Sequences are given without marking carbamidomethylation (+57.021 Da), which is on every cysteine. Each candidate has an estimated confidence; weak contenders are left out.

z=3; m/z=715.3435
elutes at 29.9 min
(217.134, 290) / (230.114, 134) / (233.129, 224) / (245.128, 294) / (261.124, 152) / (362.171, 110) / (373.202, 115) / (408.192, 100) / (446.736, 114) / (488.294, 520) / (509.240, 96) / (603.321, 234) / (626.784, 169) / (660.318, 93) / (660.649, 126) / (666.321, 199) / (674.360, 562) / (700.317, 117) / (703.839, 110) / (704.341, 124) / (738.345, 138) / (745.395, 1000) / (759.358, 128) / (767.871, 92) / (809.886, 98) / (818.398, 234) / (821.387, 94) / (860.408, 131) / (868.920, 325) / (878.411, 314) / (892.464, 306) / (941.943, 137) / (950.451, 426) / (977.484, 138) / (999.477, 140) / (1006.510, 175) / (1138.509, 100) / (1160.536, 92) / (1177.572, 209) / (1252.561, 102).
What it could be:
  FPYTTQTQGNNFAADQRGK | 98%
Formula: C93H138N28O31
Calculated monoisotopic mass: 2143.0083 Da
Mass error: +0.2 ppm
Intensity explained: 87%
Bonds covered: 13 of 18
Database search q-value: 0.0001
Protein: C-phycocyanin alpha subunit (cpcA, Q54715)
Residues: 63-81
Annotated peaks:
m/z 488.294: y4
m/z 603.321: y5
m/z 674.360: y6
m/z 745.395: y7
m/z 373.202: y7(2+)
m/z 892.464: y8
m/z 446.736: y8(2+)
m/z 1006.510: y9
m/z 1177.572: y11
m/z 703.839: y13(2+)
m/z 767.871: y14(2+)
m/z 818.398: y15(2+)
m/z 868.920: y16(2+)
m/z 950.451: y17(2+)
m/z 666.321: y18(3+)
m/z 245.128: b2
m/z 408.192: b3
m/z 509.240: b4
m/z 738.345: b6
m/z 1138.509: b10
m/z 1252.561: b11
m/z 1160.536: y11-NH3
m/z 759.358: y14-NH3(2+)
m/z 809.886: y15-NH3(2+)
m/z 860.408: y16-NH3(2+)
m/z 941.943: y17-NH3(2+)
m/z 821.387: b7-H2O
m/z 217.134: a2
m/z 230.114: internal TQ
m/z 233.129: internal PY-CO
m/z 261.124: internal PY
m/z 362.171: internal PYT
m/z 704.341: y13(2+) isotope

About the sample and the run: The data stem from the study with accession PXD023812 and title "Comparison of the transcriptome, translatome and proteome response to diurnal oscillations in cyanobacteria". Organism(s): Synechocystis sp. PCC 6803 substr. GT-I. Sample details: strain: PCC 6803 substrain GT-I; material: cells; medium: BG-11; setting: turbidostat photobioreactor, artificial day-night light regime, 7% CO2. The digesting enzyme was trypsin. Fragmentation was carried out by HCD, with Q Exactive HF as the instrument.